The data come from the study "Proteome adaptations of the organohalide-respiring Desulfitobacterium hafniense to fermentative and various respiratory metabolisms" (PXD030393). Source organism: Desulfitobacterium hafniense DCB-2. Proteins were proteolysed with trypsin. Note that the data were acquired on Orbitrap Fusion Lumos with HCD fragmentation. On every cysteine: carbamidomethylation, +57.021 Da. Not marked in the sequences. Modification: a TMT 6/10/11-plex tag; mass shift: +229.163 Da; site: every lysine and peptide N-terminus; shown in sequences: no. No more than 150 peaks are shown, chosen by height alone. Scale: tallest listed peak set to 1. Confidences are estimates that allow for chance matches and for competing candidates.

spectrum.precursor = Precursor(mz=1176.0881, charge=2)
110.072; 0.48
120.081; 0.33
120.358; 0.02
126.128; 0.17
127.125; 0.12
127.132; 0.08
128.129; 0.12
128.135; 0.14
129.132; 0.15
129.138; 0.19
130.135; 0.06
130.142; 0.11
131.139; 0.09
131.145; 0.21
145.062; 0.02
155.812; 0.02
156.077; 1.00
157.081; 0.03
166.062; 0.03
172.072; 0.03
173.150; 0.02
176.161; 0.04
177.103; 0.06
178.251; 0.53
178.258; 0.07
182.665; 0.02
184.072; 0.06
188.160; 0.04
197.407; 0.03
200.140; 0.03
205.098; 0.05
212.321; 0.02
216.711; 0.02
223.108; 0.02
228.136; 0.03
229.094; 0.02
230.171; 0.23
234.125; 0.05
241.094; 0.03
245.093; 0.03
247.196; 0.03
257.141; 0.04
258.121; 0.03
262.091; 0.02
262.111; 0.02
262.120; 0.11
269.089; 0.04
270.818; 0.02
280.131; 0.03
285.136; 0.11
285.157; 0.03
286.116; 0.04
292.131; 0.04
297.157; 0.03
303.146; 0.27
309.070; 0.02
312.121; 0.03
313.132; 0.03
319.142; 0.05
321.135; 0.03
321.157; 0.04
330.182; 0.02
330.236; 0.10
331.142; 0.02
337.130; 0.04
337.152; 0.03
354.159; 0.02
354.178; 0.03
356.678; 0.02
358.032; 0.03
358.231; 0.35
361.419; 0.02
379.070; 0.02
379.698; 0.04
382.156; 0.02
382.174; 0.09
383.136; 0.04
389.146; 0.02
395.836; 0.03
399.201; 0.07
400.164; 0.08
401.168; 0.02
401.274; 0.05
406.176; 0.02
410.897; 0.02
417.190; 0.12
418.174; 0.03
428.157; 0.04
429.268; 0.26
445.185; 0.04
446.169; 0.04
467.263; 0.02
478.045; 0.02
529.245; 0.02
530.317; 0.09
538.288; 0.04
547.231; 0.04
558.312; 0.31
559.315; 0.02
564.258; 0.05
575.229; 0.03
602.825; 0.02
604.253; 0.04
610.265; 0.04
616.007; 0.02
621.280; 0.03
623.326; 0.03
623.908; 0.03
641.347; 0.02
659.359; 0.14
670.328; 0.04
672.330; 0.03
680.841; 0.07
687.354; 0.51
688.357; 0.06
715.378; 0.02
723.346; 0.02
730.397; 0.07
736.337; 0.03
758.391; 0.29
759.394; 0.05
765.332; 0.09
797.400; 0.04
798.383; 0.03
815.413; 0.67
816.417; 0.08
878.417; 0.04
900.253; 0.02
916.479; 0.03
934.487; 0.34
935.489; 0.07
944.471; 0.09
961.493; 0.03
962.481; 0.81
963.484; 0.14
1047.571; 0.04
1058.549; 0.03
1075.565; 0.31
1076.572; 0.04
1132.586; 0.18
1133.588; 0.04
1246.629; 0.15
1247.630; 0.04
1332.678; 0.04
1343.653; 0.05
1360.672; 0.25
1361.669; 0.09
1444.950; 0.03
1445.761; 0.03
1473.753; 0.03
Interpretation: QAEEAGFLGNNILGSGFNFH, 99%
PTMs: only the fixed ones
Molecular formula: C103[13C]4H156N27[15N]O32
Mass error: +3.0 ppm
Share of listed intensity explained: 80%
Bond coverage: 18 of 19
Protein match: NADH dehydrogenase (Quinone) (Dhaf_1397, B8FNS8)
Protein positions: 253-272
Taxon: Desulfitobacterium hafniense
Precursor neutral mass: 2350.162 Da
Peak identities: 110.072 = Imm-H; 120.081 = Imm-F; 126.128 = tag reporter; 127.125 = tag reporter; 127.132 = tag reporter; 128.129 = tag reporter; 128.135 = tag reporter; 129.132 = tag reporter; 129.138 = tag reporter; 130.135 = tag reporter; 130.142 = tag reporter; 131.139 = tag reporter; 131.145 = tag reporter; 145.062 = GS internal; 156.077 = y1; 157.081 = y1 isotope; 172.072 = GN internal; 177.103 = GF-CO internal; 200.140 = NI-CO internal; 205.098 = GF internal; 228.136 = NI internal; 229.094 = NN internal; 230.171 = intact tag; 234.125 = FN-CO internal; 262.120 = FN internal; 285.136 = y2-H2O; 285.157 = LGN internal; 286.116 = GNN internal; 292.131 = SGF internal; 303.146 = y2; 319.142 = GFN internal; 330.236 = a1; 358.231 = b1; 399.201 = LGNN internal; 400.164 = y3-NH3; 401.168 = AEEA internal; 401.274 = a2; 406.176 = SGFN internal; 417.190 = y3; 429.268 = b2; 530.317 = a3; 547.231 = y4-NH3; 558.312 = b3; 559.315 = b3 isotope; 564.258 = y4; 604.253 = y5-NH3; 621.280 = y5; 659.359 = a4; 670.328 = b4-NH3; 687.354 = b4; 688.357 = b4 isotope; 730.397 = a5; 758.391 = b5; 759.394 = b5 isotope; 765.332 = y7; 797.400 = y15++; 798.383 = b6-NH3; 815.413 = b6; 816.417 = b6 isotope; 878.417 = y8; 934.487 = a7; 935.489 = a7 isotope; 944.471 = b7-H2O; 962.481 = b7; 963.484 = b7 isotope; 1047.571 = a8; 1058.549 = b8-NH3; 1075.565 = b8; 1076.572 = b8 isotope; 1132.586 = b9; 1133.588 = b9 isotope; 1246.629 = b10; 1247.630 = b10 isotope; 1332.678 = a11; 1343.653 = b11-NH3; 1360.672 = b11; 1361.669 = b11 isotope; 1445.761 = a12; 1473.753 = b12